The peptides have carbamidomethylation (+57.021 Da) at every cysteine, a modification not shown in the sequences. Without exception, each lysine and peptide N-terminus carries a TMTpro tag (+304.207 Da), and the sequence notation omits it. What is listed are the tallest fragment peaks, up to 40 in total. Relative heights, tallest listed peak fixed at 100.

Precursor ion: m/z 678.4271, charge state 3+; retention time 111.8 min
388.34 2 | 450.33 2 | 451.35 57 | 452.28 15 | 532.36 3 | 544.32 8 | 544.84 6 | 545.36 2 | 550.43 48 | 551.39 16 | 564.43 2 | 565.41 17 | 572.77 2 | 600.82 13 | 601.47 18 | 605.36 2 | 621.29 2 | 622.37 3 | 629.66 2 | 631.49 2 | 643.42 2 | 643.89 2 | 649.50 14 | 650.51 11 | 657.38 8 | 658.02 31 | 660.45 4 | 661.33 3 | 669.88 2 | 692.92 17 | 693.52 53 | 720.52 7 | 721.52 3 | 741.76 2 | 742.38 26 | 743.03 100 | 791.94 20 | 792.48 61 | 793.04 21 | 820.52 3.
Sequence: SEWLPVALLAVVK
Match confidence: 0.90
Calculated mass: 2032.2582 Da | Mass error: +0.6 ppm | Observed mass: 2032.259 Da | Order taken from the database: S1-L4, P5-A7
Peaks accounted for: y1 451.35, y1 M+1 452.28, y2-H2O 532.36, b7 2+ 544.32, y2 550.43, y2 M+1 551.39, b8 2+ 600.82, y3-H2O 631.49, y3 649.50, b9 2+ 657.38, b10 2+ 692.92, y4 720.52, y4 M+1 721.52, b11 2+ 742.38, b12 2+ 791.94, b4 820.52

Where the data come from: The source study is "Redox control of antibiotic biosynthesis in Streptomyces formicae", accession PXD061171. Sample from Streptomyces formicae. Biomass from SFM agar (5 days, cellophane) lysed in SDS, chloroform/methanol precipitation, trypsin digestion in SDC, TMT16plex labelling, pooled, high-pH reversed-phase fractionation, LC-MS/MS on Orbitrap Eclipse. Sample conditions: material: whole-cell biomass; medium: SFM agar; time: 5 days growth. The proteins underwent trypsin digestion. Peptides were fragmented with CID and the spectra were recorded on Orbitrap Eclipse. Low-resolution MS/MS; allow 0.5 m/z on fragment masses.